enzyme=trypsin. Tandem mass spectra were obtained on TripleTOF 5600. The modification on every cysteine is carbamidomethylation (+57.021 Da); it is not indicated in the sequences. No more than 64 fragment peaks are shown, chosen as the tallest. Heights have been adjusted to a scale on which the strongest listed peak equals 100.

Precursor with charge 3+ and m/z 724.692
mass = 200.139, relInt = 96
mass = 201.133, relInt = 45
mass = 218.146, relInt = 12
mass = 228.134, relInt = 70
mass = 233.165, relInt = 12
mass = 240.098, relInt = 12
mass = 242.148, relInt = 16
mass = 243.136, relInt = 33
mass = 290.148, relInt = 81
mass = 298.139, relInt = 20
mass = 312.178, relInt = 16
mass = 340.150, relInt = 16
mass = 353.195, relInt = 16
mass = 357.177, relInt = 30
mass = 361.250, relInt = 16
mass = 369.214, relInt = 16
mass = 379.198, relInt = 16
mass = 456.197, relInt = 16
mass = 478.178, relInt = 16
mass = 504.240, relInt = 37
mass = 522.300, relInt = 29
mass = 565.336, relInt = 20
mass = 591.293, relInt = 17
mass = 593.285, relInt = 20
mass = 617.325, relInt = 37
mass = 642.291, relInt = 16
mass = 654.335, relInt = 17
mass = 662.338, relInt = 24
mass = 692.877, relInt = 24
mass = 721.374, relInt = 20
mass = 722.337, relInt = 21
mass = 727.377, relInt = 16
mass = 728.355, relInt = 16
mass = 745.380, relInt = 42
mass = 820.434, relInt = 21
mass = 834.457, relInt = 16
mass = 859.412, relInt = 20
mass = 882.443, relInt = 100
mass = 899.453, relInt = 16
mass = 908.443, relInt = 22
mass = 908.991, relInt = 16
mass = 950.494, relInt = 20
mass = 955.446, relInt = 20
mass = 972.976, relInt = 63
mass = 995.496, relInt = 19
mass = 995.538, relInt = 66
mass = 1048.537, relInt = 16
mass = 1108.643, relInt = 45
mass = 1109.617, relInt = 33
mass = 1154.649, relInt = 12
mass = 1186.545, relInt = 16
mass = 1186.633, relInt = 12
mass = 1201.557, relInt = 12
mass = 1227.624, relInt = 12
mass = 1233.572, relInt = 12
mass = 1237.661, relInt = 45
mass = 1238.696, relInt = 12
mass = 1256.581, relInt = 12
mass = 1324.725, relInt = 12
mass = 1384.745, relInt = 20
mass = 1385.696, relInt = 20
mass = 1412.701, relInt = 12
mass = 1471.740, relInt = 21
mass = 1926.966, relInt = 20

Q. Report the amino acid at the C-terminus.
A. Arginine, i.e. R.

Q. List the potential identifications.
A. NIEVMNSFELLHQLVDDR - confident, 99%

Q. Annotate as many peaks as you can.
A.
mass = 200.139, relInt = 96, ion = a2
mass = 201.133, relInt = 45, ion = ?
mass = 218.146, relInt = 12, ion = ?
mass = 228.134, relInt = 70, ion = b2
mass = 233.165, relInt = 12, ion = ?
mass = 240.098, relInt = 12, ion = ?
mass = 242.148, relInt = 16, ion = QL internal
mass = 243.136, relInt = 33, ion = ?
mass = 290.148, relInt = 81, ion = y2
mass = 298.139, relInt = 20, ion = ?
mass = 312.178, relInt = 16, ion = ?
mass = 340.150, relInt = 16, ion = b3-NH3
mass = 353.195, relInt = 16, ion = ?
mass = 357.177, relInt = 30, ion = b3
mass = 361.250, relInt = 16, ion = ?
mass = 369.214, relInt = 16, ion = ?
mass = 379.198, relInt = 16, ion = ?
mass = 456.197, relInt = 16, ion = ?
mass = 478.178, relInt = 16, ion = ?
mass = 504.240, relInt = 37, ion = y4
mass = 522.300, relInt = 29, ion = ?
mass = 565.336, relInt = 20, ion = ?
mass = 591.293, relInt = 17, ion = ?
mass = 593.285, relInt = 20, ion = ?
mass = 617.325, relInt = 37, ion = y5
mass = 642.291, relInt = 16, ion = ?
mass = 654.335, relInt = 17, ion = ?
mass = 662.338, relInt = 24, ion = ?
mass = 692.877, relInt = 24, ion = y11^2
mass = 721.374, relInt = 20, ion = ?
mass = 722.337, relInt = 21, ion = ?
mass = 727.377, relInt = 16, ion = y6-H2O
mass = 728.355, relInt = 16, ion = y6-NH3
mass = 745.380, relInt = 42, ion = y6
mass = 820.434, relInt = 21, ion = ?
mass = 834.457, relInt = 16, ion = ?
mass = 859.412, relInt = 20, ion = ?
mass = 882.443, relInt = 100, ion = y7
mass = 899.453, relInt = 16, ion = y15-H2O^2
mass = 908.443, relInt = 22, ion = y15^2
mass = 908.991, relInt = 16, ion = ?
mass = 950.494, relInt = 20, ion = ?
mass = 955.446, relInt = 20, ion = ?
mass = 972.976, relInt = 63, ion = y16^2
mass = 995.496, relInt = 19, ion = ?
mass = 995.538, relInt = 66, ion = y8
mass = 1048.537, relInt = 16, ion = ?
mass = 1108.643, relInt = 45, ion = ?
mass = 1109.617, relInt = 33, ion = ?
mass = 1154.649, relInt = 12, ion = ?
mass = 1186.545, relInt = 16, ion = ?
mass = 1186.633, relInt = 12, ion = ?
mass = 1201.557, relInt = 12, ion = ?
mass = 1227.624, relInt = 12, ion = ?
mass = 1233.572, relInt = 12, ion = ?
mass = 1237.661, relInt = 45, ion = y10
mass = 1238.696, relInt = 12, ion = ?
mass = 1256.581, relInt = 12, ion = ?
mass = 1324.725, relInt = 12, ion = ?
mass = 1384.745, relInt = 20, ion = y11
mass = 1385.696, relInt = 20, ion = ?
mass = 1412.701, relInt = 12, ion = ?
mass = 1471.740, relInt = 21, ion = y12
mass = 1926.966, relInt = 20, ion = y16-H2O

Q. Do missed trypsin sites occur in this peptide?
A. None were missed.

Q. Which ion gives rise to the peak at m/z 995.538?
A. The signal at m/z 995.538 is annotated y8: the last 8 residues (LHQLVDDR), charge 1+.

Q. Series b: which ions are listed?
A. b2 and b3.

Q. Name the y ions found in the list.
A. y2, y4, y5, y6, y7, y8, y10, y11, y12, y15 and y16.